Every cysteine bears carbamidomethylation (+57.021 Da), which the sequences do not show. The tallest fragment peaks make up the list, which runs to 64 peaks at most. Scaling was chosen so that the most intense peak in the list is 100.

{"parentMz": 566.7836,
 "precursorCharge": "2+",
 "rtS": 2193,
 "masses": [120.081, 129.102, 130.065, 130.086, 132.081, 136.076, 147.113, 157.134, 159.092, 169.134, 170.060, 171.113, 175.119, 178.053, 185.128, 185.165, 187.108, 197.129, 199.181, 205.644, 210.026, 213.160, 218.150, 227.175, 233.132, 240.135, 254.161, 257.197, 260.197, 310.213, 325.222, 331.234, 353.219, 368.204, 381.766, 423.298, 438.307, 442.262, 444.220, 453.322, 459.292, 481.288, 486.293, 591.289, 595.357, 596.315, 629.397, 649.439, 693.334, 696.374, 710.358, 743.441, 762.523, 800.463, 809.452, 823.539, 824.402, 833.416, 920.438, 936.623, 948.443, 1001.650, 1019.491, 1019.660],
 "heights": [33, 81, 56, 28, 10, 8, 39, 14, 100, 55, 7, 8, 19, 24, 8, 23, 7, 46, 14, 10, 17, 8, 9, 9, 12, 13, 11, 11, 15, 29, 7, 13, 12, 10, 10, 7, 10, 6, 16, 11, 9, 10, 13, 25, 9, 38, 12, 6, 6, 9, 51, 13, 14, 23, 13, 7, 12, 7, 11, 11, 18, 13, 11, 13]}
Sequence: LADELFGPDR (prob. 85%); none of these (prob. 15%)
Modifications: none
Elemental formula: C50H77N13O17
Theoretical neutral mass: 1131.5560 Da
Mass error: -3.0 ppm
Matched intensity: 12%
Backbone bonds with an ion: 5 of 9
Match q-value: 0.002
Species: Homo sapiens
Residues the ladder does not order: L1-A2, E4-L5, G7-D9
Peak assignments: 175.12 = y1+; 444.22 = y4+; 591.29 = y5+; 833.42 = y7+; 948.44 = y8+; 185.13 = b2+; 157.13 = a2+; 120.08 = immonium F

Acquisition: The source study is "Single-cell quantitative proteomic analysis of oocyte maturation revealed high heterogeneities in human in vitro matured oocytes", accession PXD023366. Source species: Homo sapiens. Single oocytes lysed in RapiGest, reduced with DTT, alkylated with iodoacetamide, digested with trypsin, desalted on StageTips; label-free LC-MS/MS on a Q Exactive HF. The protease here was trypsin. Which instrument and fragmentation? Q Exactive HF and HCD.